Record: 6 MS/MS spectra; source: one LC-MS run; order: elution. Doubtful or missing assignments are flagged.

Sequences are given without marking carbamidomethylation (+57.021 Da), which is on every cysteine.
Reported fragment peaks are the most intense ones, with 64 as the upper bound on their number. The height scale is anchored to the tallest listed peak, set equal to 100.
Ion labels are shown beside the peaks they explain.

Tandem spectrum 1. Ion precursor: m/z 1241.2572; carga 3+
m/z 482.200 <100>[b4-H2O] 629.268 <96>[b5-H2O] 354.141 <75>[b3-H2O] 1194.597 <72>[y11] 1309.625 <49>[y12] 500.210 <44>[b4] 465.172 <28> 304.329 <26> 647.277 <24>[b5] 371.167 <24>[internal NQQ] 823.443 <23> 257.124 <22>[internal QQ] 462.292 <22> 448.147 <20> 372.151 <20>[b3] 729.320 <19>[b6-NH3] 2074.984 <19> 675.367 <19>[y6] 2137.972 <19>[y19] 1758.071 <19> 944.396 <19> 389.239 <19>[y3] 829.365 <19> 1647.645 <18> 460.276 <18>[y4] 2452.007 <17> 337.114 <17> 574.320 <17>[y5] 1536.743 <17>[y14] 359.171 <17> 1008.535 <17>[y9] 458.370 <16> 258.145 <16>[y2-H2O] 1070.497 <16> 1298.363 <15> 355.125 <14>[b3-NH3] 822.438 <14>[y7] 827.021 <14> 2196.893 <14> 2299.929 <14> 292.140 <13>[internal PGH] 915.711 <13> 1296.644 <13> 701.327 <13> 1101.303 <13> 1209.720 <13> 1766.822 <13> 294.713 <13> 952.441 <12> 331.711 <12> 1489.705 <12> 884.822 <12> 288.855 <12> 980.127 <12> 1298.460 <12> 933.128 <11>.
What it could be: {"ENQQFVSLNQEGPIPGHYM(ox)QVDGESVFTNALEK": "90%"}
Chemical formula: C162H245N43O56S; Calculated mass: 3720.7366 Da; Cleavages seen: 13 of 32; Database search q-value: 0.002; Measured neutral mass: 3720.750 Da

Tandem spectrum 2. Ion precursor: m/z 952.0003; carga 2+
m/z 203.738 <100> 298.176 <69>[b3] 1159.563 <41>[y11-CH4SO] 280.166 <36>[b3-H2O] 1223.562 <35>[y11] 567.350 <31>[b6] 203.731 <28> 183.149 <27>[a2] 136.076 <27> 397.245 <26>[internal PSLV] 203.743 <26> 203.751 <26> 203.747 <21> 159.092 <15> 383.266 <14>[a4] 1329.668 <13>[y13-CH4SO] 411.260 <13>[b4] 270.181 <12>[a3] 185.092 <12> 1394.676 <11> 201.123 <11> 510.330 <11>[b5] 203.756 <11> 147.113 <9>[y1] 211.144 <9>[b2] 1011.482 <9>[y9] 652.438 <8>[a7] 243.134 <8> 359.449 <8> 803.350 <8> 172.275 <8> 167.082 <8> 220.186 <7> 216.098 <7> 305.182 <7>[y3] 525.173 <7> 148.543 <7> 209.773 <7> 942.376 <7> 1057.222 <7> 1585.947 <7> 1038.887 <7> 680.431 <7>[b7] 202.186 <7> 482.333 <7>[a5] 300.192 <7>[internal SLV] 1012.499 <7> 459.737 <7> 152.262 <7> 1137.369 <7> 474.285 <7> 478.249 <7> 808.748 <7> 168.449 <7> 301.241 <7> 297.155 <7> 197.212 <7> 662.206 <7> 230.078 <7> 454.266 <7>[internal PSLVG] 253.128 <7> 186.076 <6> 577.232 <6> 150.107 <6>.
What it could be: {"LPSLVGLPDSLDM(ox)MLTGK": "50%", "LPSLVGLPDSLDMM(ox)LTGK": "45%"}
The peaks do not settle the modification site.
Measured neutral mass: 1901.986 Da

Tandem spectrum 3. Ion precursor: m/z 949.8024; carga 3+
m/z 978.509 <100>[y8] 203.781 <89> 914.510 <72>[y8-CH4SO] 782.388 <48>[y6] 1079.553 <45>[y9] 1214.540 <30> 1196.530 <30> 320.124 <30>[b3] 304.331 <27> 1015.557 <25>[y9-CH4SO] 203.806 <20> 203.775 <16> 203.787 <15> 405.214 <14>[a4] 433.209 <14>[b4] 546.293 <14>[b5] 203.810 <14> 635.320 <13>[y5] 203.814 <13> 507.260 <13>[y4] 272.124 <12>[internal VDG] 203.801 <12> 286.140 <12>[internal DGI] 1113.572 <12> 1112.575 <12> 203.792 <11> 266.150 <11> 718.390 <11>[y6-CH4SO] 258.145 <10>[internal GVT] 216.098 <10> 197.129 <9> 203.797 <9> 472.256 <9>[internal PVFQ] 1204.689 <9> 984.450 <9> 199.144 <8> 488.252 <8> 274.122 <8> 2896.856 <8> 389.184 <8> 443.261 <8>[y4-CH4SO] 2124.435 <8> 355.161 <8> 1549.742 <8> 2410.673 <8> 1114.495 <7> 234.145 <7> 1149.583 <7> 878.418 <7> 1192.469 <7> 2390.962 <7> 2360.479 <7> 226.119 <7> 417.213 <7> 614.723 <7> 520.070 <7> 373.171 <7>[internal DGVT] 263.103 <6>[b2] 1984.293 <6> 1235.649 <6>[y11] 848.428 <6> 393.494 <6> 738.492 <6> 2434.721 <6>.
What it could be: {"FDGILGMAYETISVDGVTPVFQNM(ox)VK": "90%"}
Chemical formula: C128H199N29O40S2; Calculated mass: 2846.3871 Da; Cleavages seen: 10 of 25; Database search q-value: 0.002; Measured neutral mass: 2846.385 Da

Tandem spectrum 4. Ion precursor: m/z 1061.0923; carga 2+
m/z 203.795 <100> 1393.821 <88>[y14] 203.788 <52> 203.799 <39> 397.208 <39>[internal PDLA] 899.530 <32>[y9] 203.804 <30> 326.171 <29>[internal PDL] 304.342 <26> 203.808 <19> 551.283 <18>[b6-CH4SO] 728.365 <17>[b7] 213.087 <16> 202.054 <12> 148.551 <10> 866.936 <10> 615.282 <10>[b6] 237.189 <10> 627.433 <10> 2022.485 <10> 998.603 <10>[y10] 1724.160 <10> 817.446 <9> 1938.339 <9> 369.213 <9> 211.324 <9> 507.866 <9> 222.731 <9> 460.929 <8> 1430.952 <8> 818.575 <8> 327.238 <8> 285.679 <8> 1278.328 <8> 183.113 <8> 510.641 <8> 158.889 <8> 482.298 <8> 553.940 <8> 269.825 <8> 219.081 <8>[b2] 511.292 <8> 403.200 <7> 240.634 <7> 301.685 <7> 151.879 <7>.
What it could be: {"AM(ox)PDLALPVQAVGAAVQNLVK": "90%"}
Chemical formula: C94H161N25O28S; Calculated mass: 2120.1664 Da; Cleavages seen: 5 of 20; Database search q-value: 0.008; Measured neutral mass: 2120.170 Da

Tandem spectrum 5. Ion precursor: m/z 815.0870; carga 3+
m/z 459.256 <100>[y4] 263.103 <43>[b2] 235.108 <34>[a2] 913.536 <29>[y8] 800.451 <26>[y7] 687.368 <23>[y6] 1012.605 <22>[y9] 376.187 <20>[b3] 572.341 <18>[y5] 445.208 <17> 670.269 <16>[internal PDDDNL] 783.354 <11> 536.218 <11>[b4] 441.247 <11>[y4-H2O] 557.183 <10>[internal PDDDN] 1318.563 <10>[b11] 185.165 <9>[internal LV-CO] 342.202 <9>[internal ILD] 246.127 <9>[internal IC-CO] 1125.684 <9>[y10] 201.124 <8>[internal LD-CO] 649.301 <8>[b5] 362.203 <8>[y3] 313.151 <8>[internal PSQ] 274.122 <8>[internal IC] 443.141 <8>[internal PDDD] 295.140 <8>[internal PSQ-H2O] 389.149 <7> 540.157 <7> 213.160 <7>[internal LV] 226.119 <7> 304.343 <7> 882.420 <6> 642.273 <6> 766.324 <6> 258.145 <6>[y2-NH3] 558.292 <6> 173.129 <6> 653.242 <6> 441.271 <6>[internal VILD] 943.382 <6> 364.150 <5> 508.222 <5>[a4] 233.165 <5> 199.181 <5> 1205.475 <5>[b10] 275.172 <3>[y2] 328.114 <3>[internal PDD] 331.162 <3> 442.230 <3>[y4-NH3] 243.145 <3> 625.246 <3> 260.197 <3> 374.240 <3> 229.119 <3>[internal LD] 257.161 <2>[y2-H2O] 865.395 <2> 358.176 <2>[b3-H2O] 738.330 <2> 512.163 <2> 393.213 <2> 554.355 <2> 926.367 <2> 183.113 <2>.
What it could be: {"DFICLPDDDNLLVILDIPSQK": "99%"}
Chemical formula: C109H175N25O36S; Calculated mass: 2442.2352 Da; Cleavages seen: 14 of 20; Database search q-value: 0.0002; Measured neutral mass: 2442.239 Da

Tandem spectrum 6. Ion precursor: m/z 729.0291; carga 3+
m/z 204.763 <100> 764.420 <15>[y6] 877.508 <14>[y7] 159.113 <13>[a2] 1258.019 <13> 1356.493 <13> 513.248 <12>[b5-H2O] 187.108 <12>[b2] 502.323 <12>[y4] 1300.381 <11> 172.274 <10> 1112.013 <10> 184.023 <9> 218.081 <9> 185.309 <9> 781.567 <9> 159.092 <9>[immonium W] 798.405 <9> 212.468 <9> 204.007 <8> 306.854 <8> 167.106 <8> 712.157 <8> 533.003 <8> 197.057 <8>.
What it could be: {"SVASWFDEDGTLLFDILEK": "60%"}
Measured neutral mass: 2184.065 Da

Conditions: Proteins were subjected to digestion with trypsin. Spectra from Q Exactive.